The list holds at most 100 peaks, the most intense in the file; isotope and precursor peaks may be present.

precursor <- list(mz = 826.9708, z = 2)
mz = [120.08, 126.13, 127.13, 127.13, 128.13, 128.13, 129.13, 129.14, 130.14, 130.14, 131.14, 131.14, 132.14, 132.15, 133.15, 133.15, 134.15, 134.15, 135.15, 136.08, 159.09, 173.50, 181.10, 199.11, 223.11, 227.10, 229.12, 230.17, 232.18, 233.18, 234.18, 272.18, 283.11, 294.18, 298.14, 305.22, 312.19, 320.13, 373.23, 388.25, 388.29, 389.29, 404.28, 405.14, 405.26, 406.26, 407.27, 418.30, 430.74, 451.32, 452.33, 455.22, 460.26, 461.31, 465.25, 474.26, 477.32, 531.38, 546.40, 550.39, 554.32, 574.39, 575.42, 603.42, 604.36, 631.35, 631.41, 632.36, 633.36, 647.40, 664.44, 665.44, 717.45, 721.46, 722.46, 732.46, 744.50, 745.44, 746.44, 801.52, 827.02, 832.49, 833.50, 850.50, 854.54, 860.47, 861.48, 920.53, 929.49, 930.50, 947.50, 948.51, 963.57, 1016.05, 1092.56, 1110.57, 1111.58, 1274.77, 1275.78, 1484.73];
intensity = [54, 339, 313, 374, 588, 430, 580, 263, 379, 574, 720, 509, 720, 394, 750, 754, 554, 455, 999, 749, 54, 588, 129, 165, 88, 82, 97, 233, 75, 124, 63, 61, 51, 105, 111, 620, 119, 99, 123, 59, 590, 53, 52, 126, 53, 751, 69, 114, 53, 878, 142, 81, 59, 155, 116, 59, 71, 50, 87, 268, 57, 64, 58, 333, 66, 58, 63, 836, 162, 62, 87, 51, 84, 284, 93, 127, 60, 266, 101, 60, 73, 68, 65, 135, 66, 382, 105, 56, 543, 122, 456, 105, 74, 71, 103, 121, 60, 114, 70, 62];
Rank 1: TTSVSLTIGSSAPK[TMTpro] (prob. 0.60)
Peak annotations: [(451.32, "y1"), (850.50, "y6"), (963.57, "y7"), (860.47, "b9"), (947.50, "b10"), (832.49, "y6-H2O"), (929.49, "b10-H2O"), (305.22, "cleaved tag"), (126.13, "tag reporter"), (127.13, "tag reporter"), (127.13, "tag reporter"), (128.13, "tag reporter"), (128.13, "tag reporter"), (129.13, "tag reporter"), (129.14, "tag reporter"), (130.14, "tag reporter"), (130.14, "tag reporter"), (131.14, "tag reporter"), (131.14, "tag reporter"), (132.14, "tag reporter"), (132.15, "tag reporter"), (133.15, "tag reporter"), (133.15, "tag reporter"), (134.15, "tag reporter"), (134.15, "tag reporter"), (135.15, "tag reporter"), (452.33, "y1 isotope"), (861.48, "b9 isotope"), (930.50, "b10-H2O isotope"), (948.51, "b10 isotope")]

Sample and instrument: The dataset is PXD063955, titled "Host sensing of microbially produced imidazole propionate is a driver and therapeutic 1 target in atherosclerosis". The sample material stems from Mus musculus. Proteins were subjected to digestion with trypsin. Instrument: Orbitrap Fusion (fragmentation by HCD).